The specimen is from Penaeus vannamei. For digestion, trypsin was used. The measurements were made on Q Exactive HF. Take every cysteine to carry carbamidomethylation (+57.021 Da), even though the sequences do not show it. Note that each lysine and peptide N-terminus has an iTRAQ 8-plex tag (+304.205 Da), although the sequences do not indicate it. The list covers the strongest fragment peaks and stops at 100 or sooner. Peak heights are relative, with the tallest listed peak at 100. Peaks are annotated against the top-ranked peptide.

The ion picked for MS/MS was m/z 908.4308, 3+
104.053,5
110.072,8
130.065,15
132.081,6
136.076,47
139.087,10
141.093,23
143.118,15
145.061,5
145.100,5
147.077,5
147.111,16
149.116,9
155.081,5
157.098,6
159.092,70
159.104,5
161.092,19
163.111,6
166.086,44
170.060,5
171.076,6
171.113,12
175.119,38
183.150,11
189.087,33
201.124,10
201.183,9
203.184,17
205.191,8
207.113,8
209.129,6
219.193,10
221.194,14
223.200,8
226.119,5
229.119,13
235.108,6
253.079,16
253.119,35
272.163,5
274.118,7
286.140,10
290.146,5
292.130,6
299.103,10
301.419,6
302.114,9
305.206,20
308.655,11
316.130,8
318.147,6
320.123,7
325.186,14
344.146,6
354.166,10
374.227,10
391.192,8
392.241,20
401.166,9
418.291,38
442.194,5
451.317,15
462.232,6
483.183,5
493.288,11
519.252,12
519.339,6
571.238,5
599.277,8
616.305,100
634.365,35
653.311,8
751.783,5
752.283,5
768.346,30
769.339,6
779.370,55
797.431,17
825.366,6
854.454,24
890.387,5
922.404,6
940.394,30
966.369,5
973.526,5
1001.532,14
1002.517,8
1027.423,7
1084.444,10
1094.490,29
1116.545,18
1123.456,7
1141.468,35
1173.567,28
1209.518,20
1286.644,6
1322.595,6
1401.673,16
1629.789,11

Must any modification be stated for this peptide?
No modification to report.

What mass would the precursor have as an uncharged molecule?
From (m/z − 1.00728) × 3 we get 2722.271 Da.

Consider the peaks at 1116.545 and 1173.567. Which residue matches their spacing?
The gap comes to 57.022. The residue that fits is glycine (G), residue mass 57.021.

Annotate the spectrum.
- 136.076: imm. Y
- 143.118: internal GL-CO
- 155.081: internal PG
- 159.092: imm. W
- 171.113: internal GL
- 175.119: y1+
- 201.124: internal LD-CO
- 226.119: internal PGA
- 229.119: internal LD
- 274.118: internal DW-CO
- 286.140: internal DGL
- 290.146: y2+
- 302.114: internal DW
- 308.655: y6++
- 316.130: internal WE
- 318.147: internal YPG
- 320.123: internal GFD
- 344.146: internal DLD
- 391.192: y3+
- 401.166: internal DGLD
- 418.291: b1+
- 442.194: internal PGATD
- 462.232: y4+
- 483.183: internal DYGF
- 519.252: y5+
- 519.339: b2+
- 599.277: y6-NH3+
- 616.305: y6+
- 634.365: b3+
- 779.370: y7+
- 797.431: b4+
- 854.454: b5+
- 890.387: y8-H2O+
- 973.526: a6+
- 1001.532: b6+
- 1094.490: y9+
- 1116.545: b7+
- 1173.567: b8+
- 1209.518: y10+
- 1286.644: b9+
- 1322.595: y11+
- 1401.673: b10+
- 1629.789: b12+

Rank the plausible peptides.
LTDYGFDGLDLDWEYPGATDR
Estimated probability: 99%

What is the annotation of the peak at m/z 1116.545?
m/z 1116.545: b7+, the first 7 residues (LTDYGFD), charge 1+.

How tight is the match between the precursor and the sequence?
That is an error of 0.0 ppm, since the calculated m/z is 908.4308.

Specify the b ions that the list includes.
b1, b2, b3, b4, b5, b6, b7, b8, b9, b10 and b12.